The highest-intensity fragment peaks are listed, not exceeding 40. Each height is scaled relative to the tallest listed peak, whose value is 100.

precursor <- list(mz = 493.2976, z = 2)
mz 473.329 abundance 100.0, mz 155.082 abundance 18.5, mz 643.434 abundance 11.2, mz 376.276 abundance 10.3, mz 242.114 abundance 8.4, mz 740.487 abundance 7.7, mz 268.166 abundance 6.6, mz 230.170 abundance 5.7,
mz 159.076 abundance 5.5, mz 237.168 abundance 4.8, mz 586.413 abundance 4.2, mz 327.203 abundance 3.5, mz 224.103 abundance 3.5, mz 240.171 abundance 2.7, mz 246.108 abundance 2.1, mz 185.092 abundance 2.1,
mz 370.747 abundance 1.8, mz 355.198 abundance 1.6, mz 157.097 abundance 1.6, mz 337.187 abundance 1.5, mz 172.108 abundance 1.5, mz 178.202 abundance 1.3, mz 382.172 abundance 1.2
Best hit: SASPGLPK(+229.16) [high, 99%]
PTMs: a TMT 6/10/11-plex tag on K8
Elemental formula: C41[13C]4H77N10[15N]O13
Matched intensity: 93%
Cleavages seen: 6 of 7
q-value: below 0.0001
Residues whose order the peaks leave open: S1-A2
Fragment matches: 155.08 internal-PG | 157.10 internal-SP-CO | 159.08 b2 | 185.09 internal-SP | 224.10 internal-SPG-H2O | 230.17 tag ion | 242.11 internal-SPG | 246.11 b3 | 268.17 internal-PGL | 355.20 internal-SPGL | 370.75 y5++ | 376.28 y1 | 382.17 b5-H2O | 473.33 y2 | 586.41 y3 | 643.43 y4 | 740.49 y5

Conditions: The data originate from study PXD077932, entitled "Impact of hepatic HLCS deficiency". Sample: Mus musculus. Conditions of this sample: run type: fraction series; material: liver; genotype: Hlcs floxed; time: 24 h fasted; tmt mix: eGFP-injected control and iCre-injected Hlcs liver knockout; fraction: 21. The peptides come from proteins digested with trypsin. Fragmentation was carried out by HCD, with Orbitrap Fusion Lumos as the instrument.